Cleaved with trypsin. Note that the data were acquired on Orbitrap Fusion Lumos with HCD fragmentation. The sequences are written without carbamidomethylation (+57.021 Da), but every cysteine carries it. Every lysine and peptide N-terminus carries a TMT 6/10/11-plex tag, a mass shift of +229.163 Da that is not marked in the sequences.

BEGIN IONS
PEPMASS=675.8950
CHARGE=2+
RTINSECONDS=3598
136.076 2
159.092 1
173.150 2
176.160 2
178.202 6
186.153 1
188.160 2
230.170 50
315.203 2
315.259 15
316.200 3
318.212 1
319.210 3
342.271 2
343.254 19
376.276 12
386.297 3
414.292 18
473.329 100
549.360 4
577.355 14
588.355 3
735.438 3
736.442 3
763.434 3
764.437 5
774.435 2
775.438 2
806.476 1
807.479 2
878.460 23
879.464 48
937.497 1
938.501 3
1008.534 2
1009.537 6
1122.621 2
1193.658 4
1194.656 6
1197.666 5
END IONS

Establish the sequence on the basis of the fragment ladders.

From precursor m/z 675.8950 and charge 2+, the neutral mass comes to 1349.775 Da.

y ions read from the C-terminal end; the starting point is water plus a proton (19.018):
y1 376.276: +357.258 = K(+229.16)
y2 473.329: +97.053 = P
y3 588.355: +115.026 = D
y4 774.435: +186.080 = W
y5 937.497: +163.062 = Y
y6 1008.534: +71.037 = A
Last y ion to whole peptide (MH+): 342.25 = L/I with the terminal +229.16

For the b series, read from the N-terminus and start from a proton (1.007):
b1 343.254: +342.247 = L/I with the terminal +229.16
b2 414.292: +71.038 = A
b3 577.355: +163.063 = Y
b4 763.434: +186.079 = W
b5 878.460: +115.026 = D
Delta mass, final b ion to full peptide (MH+ minus water): 454.31 = maybe K(+229.16) + P; order not shown

So the match is IAYWDPK, and its mass works out to 1349.775 Da. These steps cannot tell L from I.

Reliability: 99%
Interpreted peaks:
376.276  y1
473.329  y2
588.355  y3
774.435  y4
937.497  y5
1008.534  y6
343.254  b1
414.292  b2
577.355  b3
763.434  b4
878.460  b5
315.259  a1
386.297  a2
549.360  a3
735.438  a4
136.076  Y immonium
159.092  W immonium
230.170  whole tag
775.438  y4+i